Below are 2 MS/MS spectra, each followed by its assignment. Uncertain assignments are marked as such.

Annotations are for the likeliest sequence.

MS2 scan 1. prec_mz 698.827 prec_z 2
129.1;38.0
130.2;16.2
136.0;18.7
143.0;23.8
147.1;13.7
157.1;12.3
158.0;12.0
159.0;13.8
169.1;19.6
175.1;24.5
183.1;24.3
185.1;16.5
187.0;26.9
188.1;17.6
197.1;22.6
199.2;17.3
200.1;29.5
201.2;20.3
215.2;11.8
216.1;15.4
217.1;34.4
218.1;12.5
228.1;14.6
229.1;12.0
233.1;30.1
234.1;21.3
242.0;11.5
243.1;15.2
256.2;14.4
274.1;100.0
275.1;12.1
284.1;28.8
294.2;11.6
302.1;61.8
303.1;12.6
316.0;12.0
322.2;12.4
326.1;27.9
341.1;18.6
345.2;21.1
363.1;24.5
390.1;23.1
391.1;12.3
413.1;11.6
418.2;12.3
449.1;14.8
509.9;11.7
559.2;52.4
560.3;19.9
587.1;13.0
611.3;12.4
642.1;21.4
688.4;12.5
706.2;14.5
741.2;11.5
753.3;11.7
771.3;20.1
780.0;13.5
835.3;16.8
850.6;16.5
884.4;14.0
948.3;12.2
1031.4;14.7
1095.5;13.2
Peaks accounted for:
147.1	y1 +K
363.1	y3 +ES
559.2	y5 +PV
706.2	y6 +M(ox)
835.3	y7 +E
418.2	y7 2+
948.3	y8 +I
1095.5	y9 +F
302.1	b2 +DW
449.1	b3 +F
129.1	y1-H2O
216.1	y2-H2O
217.1	y2-NH3
284.1	b2-H2O
274.1	a2
159.0	Imm-W
560.3	y5 13C
Leading candidate: DWFIEM(ox)PVESK
Chance of being right: 0.99

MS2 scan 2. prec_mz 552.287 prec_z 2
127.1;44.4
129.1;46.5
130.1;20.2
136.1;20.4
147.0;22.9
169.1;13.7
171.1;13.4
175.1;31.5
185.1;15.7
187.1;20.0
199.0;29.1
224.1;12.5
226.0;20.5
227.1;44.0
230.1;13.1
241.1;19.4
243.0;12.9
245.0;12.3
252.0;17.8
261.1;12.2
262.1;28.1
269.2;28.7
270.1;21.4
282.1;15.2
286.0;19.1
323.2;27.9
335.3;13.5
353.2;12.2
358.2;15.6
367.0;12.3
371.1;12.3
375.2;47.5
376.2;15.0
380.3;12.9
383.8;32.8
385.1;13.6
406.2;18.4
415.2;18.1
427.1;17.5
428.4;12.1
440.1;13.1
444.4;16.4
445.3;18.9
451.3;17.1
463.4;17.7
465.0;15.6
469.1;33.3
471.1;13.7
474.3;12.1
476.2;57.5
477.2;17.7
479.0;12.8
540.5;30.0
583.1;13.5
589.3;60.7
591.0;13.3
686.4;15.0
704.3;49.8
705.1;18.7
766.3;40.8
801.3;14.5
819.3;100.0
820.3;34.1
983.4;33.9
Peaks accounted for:
175.1	y1 +R
262.1	y2 +S
375.2	y3 +L
476.2	y4 +T
589.3	y5 +L
704.3	y6 +D
819.3	y7 +D
376.2	y3 13C
477.2	y4 13C
705.1	y6 13C
820.3	y7 13C
Leading candidate: NK(ac)DDLTLSR
Chance of being right: 0.60
Competing matches: (ac)-NKDDLTLSR (confidence 0.40)

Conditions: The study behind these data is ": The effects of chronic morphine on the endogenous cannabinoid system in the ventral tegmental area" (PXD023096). The specimen is from Rattus norvegicus. Run on Orbitrap Fusion Lumos. Fragment masses are of low resolution, good to about 0.5 m/z.